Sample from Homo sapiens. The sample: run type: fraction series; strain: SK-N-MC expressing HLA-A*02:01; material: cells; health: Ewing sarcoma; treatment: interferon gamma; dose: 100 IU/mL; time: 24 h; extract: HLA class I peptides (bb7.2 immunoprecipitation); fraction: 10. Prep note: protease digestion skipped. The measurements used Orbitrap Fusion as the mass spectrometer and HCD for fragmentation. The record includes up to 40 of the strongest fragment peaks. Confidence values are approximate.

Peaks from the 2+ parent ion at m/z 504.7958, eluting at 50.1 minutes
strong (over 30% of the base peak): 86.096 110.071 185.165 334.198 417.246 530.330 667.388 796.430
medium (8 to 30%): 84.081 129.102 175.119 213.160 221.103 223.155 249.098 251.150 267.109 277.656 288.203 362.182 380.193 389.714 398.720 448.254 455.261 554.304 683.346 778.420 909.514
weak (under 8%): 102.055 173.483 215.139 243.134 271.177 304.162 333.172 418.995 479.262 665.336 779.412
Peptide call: VIEHLERL
Match confidence: very high
Mods: none; Theoretical neutral mass: 1007.5764 Da; Precursor mass error: +0.7 ppm; Backbone bonds with an ion: 6 of 7; Source protein: Glutamyl-tRNA(Gln) amidotransferase subunit C, mitochondrial (GATC, O43716); Location: 36-43; Species: Homo sapiens; Measured neutral mass: 1007.577 Da; Residues the ladder does not order: R7-L8
Matched peaks:
mz,ion
288.203,y2
417.246,y3
530.330,y4
667.388,y5
334.198,y5(2+)
796.430,y6
398.720,y6(2+)
909.514,y7
455.261,y7(2+)
213.160,b2
479.262,b4
271.177,y2-NH3
778.420,y6-H2O
779.412,y6-NH3
389.714,y6-H2O(2+)
185.165,a2
215.139,internal IE-CO
223.155,internal HL-CO
243.134,internal IE
249.098,internal EH-H2O
251.150,internal HL
267.109,internal EH
362.182,internal IEH-H2O
380.193,internal IEH
86.096,Imm-L/I
102.055,Imm-E
110.071,Imm-H